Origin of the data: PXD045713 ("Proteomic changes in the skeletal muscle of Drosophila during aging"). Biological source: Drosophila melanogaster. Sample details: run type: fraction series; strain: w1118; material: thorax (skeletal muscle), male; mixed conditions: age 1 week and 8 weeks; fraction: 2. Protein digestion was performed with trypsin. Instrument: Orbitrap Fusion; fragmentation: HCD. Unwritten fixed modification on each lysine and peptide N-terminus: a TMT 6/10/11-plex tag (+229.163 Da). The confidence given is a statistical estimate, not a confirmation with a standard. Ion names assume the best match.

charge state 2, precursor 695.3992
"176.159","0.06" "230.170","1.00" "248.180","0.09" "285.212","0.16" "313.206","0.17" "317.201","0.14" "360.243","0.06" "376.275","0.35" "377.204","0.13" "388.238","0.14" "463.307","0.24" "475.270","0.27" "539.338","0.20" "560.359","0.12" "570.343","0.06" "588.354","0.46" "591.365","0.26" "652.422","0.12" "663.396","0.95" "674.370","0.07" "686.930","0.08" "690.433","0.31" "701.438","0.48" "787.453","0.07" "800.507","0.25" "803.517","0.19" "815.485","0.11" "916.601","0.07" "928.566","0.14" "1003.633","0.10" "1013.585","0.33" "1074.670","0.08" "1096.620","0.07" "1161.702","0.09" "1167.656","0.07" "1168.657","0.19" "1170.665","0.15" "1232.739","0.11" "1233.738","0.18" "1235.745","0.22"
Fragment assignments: {"230.170": "tag ion", "376.275": "y1", "377.204": "b1", "539.338": "y2", "652.422": "y3", "663.396": "prec-CH4SO++", "674.370": "b4-CH4SO", "787.453": "b5-CH4SO", "815.485": "y4", "1013.585": "y6"}
Assignment: M(+15.99)PTYLYK
Estimated probability: 0.90
Mods: oxidation on M1
Chemical formula: C60[13C]8H106N10[15N]2O16S
Calculated monoisotopic mass: 1388.7780 Da
Precursor error: +4.2 ppm
Bond coverage: 5 of 6
Protein match: Protein yellow (yellow-c, Q9VJQ3)
Location: 405-411
Neutral mass: 1388.784 Da